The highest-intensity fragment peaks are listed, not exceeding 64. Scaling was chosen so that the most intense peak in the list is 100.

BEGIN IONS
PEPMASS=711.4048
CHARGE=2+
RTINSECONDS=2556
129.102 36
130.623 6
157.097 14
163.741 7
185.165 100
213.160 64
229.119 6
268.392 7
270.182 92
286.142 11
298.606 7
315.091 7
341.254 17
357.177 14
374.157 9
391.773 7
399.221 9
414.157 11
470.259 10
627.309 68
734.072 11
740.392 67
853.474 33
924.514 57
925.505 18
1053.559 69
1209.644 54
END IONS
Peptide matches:
1. VLGVEAILPRPEE (prob. 0.99)
PTMs: none
Elemental formula: C64H108N16O20
Theoretical neutral mass: 1420.7926 Da
Cleavages seen: 8 of 12
From protein: Pyruvate synthase subunit PorB (porB, Q51805)
Organism: Pyrococcus furiosus
Neutral mass: 1420.795 Da
Stretches of unproven order: V1-L2, P9-R10, P11-E13
Explained peaks:
y3: 374.157
y5: 627.309
y6: 740.392
y7: 853.474
y8: 924.514
y9: 1053.559
y11: 1209.644
b2: 213.160
b3: 270.182
a2: 185.165
GV-CO internal: 129.102
GV internal: 157.097
VE internal: 229.119
GVE internal: 286.142
GVEA internal: 357.177
LGVE internal: 399.221

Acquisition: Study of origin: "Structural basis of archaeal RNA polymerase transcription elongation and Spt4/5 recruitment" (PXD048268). In terms of species, the sample is from Pyrococcus furiosus. Recorded for this sample: strain: HisOnly; material: His-tag affinity eluate from cell lysate; genotype: plasmid expressing 6xHis-tag only; treatment: pulldown bait: His-tag only (control); time: 12 hours growth; medium: half-strength SME with yeast extract, peptone, pyruvate; setting: 95 °C, anaerobic. Protease used: trypsin. What were the spectra measured on? Q Exactive HF.